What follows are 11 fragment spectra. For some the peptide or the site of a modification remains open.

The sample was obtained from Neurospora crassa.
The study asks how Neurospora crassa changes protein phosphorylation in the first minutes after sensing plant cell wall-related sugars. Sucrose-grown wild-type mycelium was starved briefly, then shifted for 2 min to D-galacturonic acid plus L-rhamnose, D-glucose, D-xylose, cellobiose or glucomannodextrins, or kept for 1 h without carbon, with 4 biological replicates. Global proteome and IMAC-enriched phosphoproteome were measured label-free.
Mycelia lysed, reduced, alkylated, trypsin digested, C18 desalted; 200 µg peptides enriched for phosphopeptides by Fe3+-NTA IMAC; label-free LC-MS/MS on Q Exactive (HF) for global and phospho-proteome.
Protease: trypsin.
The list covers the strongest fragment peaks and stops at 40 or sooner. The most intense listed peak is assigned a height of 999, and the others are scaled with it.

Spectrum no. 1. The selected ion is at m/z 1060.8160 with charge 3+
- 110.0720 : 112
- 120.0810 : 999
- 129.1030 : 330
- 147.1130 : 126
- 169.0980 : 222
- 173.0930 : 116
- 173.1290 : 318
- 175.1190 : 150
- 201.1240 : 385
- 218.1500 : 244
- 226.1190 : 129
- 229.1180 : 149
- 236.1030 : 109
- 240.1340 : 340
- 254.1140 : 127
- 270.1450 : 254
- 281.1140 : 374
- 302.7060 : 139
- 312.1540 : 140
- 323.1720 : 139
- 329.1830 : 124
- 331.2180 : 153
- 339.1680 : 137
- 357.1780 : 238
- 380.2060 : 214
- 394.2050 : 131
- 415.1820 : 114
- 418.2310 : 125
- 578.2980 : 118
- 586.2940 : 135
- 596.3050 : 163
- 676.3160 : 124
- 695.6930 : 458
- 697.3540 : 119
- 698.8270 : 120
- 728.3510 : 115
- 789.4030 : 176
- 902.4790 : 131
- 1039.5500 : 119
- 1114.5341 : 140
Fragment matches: b_2 (201.12), int PAA (240.13), y_1-H2O (129.10), a_2 (173.13), b_3-H2O (270.15), y_2 (218.15), b_4-H2O (357.18), y_7 (789.40), b_7-H2O (596.31), y_21^2+ (1114.53), y_8 (902.48), y_1 (147.11), y_4 (418.23), y_6 (676.32), y_3-H2O (329.18), b_8-H2O (697.35), y_9 (1039.55), int PTSE (415.18), immonium H (110.07)
First choice: SLSSPAATAS(ph)PTSELGTDSETAHLLEEAEAK - 40% / SLSS(ph)PAATASPTSELGTDSETAHLLEEAEAK - 25% / SLS(ph)SPAATASPTSELGTDSETAHLLEEAEAK - 15%
Measured neutral mass: 3179.426 Da

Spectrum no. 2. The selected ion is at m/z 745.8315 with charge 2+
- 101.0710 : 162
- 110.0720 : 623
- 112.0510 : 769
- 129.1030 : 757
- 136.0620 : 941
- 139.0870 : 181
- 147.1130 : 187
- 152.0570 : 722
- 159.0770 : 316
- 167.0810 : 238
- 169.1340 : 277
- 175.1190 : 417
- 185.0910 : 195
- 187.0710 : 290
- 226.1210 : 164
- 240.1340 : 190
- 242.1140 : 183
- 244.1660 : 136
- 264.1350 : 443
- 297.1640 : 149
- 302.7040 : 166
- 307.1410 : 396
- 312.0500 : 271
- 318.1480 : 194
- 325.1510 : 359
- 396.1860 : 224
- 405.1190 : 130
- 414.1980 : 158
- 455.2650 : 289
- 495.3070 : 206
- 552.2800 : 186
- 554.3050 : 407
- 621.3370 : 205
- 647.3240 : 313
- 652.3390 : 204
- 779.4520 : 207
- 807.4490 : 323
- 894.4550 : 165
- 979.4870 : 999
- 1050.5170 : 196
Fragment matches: y_8 (979.49), y_1 (175.12), b_2 (159.08), y_5 (652.34), y_9 (1050.52), b_3-H3PO4 (242.11), b_5-H3PO4 (414.20)
First choice: SAT(ph)TAPTEYTNVR - 55% / SATT(ph)APTEYTNVR - 35% / S(ph)ATTAPTEYTNVR - 10%
Measured neutral mass: 1489.648 Da

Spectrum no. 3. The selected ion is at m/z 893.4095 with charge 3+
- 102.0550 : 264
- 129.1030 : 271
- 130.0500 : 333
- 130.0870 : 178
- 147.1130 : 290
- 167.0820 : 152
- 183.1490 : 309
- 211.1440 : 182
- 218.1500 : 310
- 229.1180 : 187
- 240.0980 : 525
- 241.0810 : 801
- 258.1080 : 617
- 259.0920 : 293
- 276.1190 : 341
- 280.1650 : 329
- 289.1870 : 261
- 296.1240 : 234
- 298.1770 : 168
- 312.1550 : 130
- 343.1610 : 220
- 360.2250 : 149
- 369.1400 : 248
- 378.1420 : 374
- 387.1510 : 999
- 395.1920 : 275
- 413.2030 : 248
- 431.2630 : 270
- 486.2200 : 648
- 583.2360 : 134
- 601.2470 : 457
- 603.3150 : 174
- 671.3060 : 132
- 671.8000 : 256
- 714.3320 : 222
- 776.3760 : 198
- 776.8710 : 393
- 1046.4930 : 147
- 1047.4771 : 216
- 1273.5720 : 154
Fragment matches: b_3 (387.15), b_2-H2O (241.08), b_4 (486.22), int EQ (258.11), int EQ-H2O (240.10), b_5 (601.25), int PIS(ph) (378.14), b_1 (130.05), y_2 (218.15), int IP-CO (183.15), b_2 (259.09), y_1 (147.11), y_1-H2O (129.10), y_5 (431.26), a_1 (102.06), y_3 (289.19), b_3-H2O (369.14), b_6 (714.33), int QVD (343.16), y_17-H3PO4^2+ (776.38), int DL (229.12), int IP (211.14), y_1-NH3 (130.09), y_7 (603.32), y_4 (360.23), y_12 (1046.49), b_5-H2O (583.24), y_15-H3PO4^2+ (671.31)
First choice: (ac)-SEQVDLTTIPIS(ph)PEGGNTNGDAAAAK - 90% / (ac)-SEQVDLTTIPISPEGGNT(ph)NGDAAAAK - 5%
Calculated mass: 2677.2120 Da
Error: -2.0 ppm
Share of listed intensity explained: 76%
Cleavages seen: 13 of 25
Measured neutral mass: 2677.207 Da

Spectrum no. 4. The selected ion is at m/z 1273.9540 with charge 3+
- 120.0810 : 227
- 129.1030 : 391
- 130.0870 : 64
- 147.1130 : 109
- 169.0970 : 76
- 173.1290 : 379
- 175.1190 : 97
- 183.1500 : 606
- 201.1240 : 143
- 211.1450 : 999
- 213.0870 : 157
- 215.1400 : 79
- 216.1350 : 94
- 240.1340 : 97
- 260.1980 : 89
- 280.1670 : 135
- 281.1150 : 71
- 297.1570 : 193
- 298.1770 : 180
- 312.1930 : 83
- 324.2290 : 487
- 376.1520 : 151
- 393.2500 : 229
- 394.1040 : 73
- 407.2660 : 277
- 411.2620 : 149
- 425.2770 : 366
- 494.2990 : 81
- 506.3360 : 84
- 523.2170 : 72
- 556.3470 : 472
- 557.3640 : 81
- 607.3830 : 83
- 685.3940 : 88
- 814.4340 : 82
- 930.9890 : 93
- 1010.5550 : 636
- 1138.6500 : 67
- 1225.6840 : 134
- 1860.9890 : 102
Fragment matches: int IP (211.15), y_9 (1010.56), int IP-CO (183.15), int IPL (324.23), y_5 (556.35), y_1-H2O (129.10), a_2 (173.13), int PLLT (425.28), b_4-H2O (393.25), immonium F (120.08), int PAQ (297.16), b_3 (298.18), int PD (213.09), int PDY (376.15), b_4 (411.26), b_2 (201.12), b_3-H2O (280.17), y_11 (1225.68), y_1 (147.11), y_16 (1860.99), int SK (216.14), y_16^2+ (930.99), y_2 (260.20), y_6 (685.39), b_5-H2O (506.34), int LTP (312.19), b_6-H2O (607.38), y_7 (814.43), int LT (215.14), int AP (169.10), int PES(ph) (394.10), int PDYF (523.22), y_10 (1138.65), y_1-NH3 (130.09)
First choice: SIPLLTPES(ph)PTDNNNNTAPDYFLSKPVEEPAQLK - 55% / SIPLLT(ph)PESPTDNNNNTAPDYFLSKPVEEPAQLK - 20% / SIPLLTPESPTDNNNNT(ph)APDYFLSKPVEEPAQLK - 10% / SIPLLTPESPT(ph)DNNNNTAPDYFLSKPVEEPAQLK - 5%
Measured neutral mass: 3818.840 Da

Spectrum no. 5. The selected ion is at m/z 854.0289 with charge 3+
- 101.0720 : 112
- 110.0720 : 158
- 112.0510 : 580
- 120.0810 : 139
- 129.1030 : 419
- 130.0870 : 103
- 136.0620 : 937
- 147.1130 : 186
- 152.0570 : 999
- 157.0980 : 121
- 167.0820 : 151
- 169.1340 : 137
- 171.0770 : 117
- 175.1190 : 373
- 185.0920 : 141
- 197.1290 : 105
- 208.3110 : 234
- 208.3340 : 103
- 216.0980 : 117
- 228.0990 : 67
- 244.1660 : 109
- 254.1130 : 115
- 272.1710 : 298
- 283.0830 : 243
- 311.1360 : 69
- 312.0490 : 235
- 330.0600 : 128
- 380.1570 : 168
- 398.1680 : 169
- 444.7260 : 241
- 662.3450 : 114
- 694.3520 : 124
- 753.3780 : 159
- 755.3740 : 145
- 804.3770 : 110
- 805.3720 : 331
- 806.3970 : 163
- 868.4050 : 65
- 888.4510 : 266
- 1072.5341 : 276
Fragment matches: y_1 (175.12), y_2 (272.17), y_10 (1072.53), y_8 (888.45), y_8^2+ (444.73), b_4-H2O (398.17), y_6 (662.35), b_3-H2O (311.14), b_2 (228.10)
First choice: (ac)-ANTSLDM(ox)ASSTSPS(ph)PSPESTTTPR - 35% / (ac)-ANTSLDM(ox)ASSTS(ph)PSPSPESTTTPR - 25% / (ac)-ANT(ph)SLDM(ox)ASSTSPSPSPESTTTPR - 10% / (ac)-ANTS(ph)LDM(ox)ASSTSPSPSPESTTTPR - 5%
Measured neutral mass: 2559.065 Da

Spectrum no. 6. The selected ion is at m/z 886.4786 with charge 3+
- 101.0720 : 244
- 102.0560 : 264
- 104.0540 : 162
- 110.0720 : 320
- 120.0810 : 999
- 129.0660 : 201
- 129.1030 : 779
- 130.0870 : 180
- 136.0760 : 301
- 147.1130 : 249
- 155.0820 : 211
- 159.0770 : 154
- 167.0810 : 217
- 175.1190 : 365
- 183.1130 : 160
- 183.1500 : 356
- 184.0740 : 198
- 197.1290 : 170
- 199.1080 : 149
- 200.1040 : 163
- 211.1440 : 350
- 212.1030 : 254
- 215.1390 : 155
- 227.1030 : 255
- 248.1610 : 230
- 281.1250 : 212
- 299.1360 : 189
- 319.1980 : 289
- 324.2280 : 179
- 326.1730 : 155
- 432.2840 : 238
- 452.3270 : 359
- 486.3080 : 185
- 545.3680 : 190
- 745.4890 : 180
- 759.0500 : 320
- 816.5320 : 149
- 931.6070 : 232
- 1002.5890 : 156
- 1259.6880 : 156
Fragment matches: y_1-H2O (129.10), int IKPL (452.33), y_3 (319.20), immonium E (102.06), int PGG (212.10), y_1 (147.11), y_4 (432.28), b_9-H3PO4 (931.61), y_2 (248.16), y_5 (545.37), int PGGS (299.14), y_1-NH3 (130.09), y_7 (745.49), int PLL (324.23), int AGA (200.10), b_2-H3PO4 (183.11), y_13 (1259.69), y_10 (1002.59), y_8 (816.53)
First choice: IS(ph)PSIKPLLPGGSAGAEDAASILLATK - 80% / ISPS(ph)IKPLLPGGSAGAEDAASILLATK - 5%
Measured neutral mass: 2656.414 Da

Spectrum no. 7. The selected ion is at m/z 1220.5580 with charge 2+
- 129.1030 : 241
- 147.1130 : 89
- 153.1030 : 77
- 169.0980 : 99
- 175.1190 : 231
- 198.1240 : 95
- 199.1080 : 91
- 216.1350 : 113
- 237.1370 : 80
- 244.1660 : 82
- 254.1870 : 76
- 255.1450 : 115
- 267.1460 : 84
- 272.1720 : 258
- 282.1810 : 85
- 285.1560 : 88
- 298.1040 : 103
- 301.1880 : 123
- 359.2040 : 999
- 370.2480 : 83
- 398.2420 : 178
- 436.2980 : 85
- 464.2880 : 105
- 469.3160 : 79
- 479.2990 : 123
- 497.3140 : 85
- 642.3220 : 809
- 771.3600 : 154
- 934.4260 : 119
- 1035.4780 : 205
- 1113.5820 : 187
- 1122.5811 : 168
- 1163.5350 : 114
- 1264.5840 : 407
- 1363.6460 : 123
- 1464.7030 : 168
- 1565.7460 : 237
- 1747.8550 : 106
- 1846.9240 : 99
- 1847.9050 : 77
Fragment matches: y_3 (359.20), y_6 (642.32), y_11 (1264.58), y_2 (272.17), y_14 (1565.75), y_1 (175.12), y_9 (1035.48), b_4-H3PO4 (398.24), y_13 (1464.70), y_7 (771.36), y_12 (1363.65), y_8 (934.43), y_2-NH3 (255.15), y_10 (1163.54), b_2 (216.14), y_16-H3PO4 (1747.86), int PA (169.10), y_17-H3PO4 (1846.92), b_2-H2O (198.12), b_2-NH3 (199.11), b_3-H3PO4 (285.16), b_5-H3PO4 (497.31)
First choice: KSS(ph)IVS(ph)ITTVTQTYEPADSPR - 90% / KS(ph)SIVS(ph)ITTVTQTYEPADSPR - 5%
Calculated mass: 2439.0972 Da
Error: +1.8 ppm
Share of listed intensity explained: 72%
Cleavages seen: 13 of 20
Measured neutral mass: 2439.101 Da

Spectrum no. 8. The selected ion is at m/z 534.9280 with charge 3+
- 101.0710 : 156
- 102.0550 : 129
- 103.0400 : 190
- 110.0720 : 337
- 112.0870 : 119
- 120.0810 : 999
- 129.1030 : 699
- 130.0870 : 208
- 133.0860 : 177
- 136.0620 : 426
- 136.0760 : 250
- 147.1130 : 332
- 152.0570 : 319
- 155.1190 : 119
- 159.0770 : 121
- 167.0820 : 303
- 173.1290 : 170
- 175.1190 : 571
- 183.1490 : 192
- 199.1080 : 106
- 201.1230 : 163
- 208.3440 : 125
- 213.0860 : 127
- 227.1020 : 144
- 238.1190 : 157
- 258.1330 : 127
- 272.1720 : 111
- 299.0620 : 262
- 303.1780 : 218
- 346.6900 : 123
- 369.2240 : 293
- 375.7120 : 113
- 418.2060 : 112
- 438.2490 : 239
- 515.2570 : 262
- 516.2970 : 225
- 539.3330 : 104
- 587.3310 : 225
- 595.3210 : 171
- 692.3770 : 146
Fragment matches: y_1 (175.12), y_3 (369.22), immonium Y (136.08), b_5-H3PO4 (587.33), y_5 (595.32), y_6 (692.38), immonium E (102.06), y_6^2+ (346.69), immonium R-NH3 (112.09), y_2 (272.17)
First choice: LARYT(ph)PEPPEPPR - 98%
Calculated mass: 1601.7603 Da
Error: +1.2 ppm
Share of listed intensity explained: 23%
Cleavages seen: 5 of 12
Measured neutral mass: 1601.762 Da

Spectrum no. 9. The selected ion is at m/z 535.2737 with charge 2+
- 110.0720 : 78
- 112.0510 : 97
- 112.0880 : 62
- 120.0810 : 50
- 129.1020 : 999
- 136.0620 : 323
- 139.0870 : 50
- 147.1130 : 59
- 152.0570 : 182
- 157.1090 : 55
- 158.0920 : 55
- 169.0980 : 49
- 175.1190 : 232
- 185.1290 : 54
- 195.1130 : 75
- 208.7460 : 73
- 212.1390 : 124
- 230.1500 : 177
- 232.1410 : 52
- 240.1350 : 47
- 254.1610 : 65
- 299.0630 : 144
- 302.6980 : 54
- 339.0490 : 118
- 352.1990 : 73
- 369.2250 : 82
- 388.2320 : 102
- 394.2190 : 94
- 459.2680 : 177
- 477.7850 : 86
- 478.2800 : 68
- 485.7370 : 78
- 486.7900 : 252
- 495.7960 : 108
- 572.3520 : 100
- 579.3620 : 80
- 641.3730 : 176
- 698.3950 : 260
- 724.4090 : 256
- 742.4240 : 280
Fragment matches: y_8-H3PO4 (742.42), y_1 (175.12), b_2 (230.15), y_5 (459.27), b_2-H2O (212.14), y_4 (388.23), y_6 (572.35), immonium R-NH3 (112.09), y_1-NH3 (158.09), y_1-H2O (157.11), y_2 (232.14)
First choice: TKTS(ph)LAGVGR - 95% / TKT(ph)SLAGVGR - 5%
Calculated mass: 1068.5329 Da
Error: -0.0 ppm
Share of listed intensity explained: 26%
Cleavages seen: 6 of 9
Measured neutral mass: 1068.533 Da

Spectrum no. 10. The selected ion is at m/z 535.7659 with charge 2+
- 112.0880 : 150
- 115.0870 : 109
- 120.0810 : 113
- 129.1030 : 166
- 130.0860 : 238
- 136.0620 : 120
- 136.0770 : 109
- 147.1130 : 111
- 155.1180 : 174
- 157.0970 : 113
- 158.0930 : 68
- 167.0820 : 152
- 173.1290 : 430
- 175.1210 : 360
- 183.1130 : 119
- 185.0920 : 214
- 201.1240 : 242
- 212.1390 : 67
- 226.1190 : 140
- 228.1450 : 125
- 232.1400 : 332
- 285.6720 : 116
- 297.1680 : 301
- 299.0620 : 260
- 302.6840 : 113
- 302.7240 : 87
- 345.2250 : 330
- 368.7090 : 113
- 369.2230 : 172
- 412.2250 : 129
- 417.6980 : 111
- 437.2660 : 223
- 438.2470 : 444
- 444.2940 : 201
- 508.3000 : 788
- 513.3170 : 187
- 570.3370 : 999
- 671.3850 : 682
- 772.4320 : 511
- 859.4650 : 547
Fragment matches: y_6-H3PO4 (570.34), y_7-H3PO4 (671.39), y_9-H3PO4 (859.47), y_8-H3PO4 (772.43), a_2 (173.13), y_1 (175.12), y_2 (232.14), y_3 (345.23), b_2 (201.12), y_4 (444.29), y_5-H3PO4 (513.32), immonium R-NH3 (112.09), b_2-H2O (183.11), y_6-H3PO4^2+ (285.67), y_1-NH3 (158.09)
First choice: LSTTGS(ph)VLGR - 99%
Calculated mass: 1069.5169 Da
Error: +0.3 ppm
Share of listed intensity explained: 53%
Cleavages seen: 5 of 9
Measured neutral mass: 1069.517 Da

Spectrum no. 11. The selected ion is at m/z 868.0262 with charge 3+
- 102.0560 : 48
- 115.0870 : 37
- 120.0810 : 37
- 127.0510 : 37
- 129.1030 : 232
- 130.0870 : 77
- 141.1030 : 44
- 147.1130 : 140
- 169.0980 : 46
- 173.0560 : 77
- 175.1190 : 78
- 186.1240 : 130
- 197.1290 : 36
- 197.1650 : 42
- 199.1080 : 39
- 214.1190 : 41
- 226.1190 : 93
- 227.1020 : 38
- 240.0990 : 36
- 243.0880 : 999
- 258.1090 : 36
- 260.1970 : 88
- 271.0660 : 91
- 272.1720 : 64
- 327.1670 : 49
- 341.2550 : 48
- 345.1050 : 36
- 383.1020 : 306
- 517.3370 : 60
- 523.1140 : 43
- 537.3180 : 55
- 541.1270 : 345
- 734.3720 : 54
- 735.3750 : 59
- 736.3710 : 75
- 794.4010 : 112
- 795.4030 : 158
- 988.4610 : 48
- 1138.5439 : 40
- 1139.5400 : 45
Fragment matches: y_1-H2O (129.10), y_1 (147.11), y_2 (260.20), y_1-NH3 (130.09), y_5 (517.34), y_10-H3PO4 (988.46), b_3 (341.26), immonium E (102.06)
First choice: KVLTEQEGDGDGDGDGDS(ph)DDGSIIK - 55%
Measured neutral mass: 2601.057 Da